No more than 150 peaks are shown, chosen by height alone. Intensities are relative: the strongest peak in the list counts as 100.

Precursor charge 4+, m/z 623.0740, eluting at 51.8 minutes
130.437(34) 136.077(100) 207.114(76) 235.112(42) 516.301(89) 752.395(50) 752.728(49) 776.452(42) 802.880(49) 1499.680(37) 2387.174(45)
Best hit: AYIDDLREEFAKDFIFPMLR (confidence 0.60)
Neutral mass: 2488.267 Da
Peak identities:
ion	m/z
imm. Y	136.077
a2	207.114
b2	235.112
y4	516.301
y18^3	752.395
y18^3+i	752.728
y6	776.452

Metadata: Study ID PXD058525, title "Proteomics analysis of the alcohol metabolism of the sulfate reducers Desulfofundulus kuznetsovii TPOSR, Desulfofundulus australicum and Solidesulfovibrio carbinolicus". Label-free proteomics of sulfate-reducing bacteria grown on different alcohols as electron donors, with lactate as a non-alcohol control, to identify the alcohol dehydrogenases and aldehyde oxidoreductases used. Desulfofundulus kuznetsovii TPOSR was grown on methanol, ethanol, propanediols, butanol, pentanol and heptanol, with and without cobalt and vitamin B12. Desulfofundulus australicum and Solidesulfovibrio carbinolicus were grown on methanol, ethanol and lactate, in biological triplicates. The sample: material: cells; genotype: wild type; treatment: electron donor: ethanol; dose: 20 mM; medium: sulfate basal medium with cobalt and vitamin B12; time: mid-exponential phase. The proteins underwent trypsin digestion. Fragmentation: HCD; instrument: Orbitrap Exploris 480.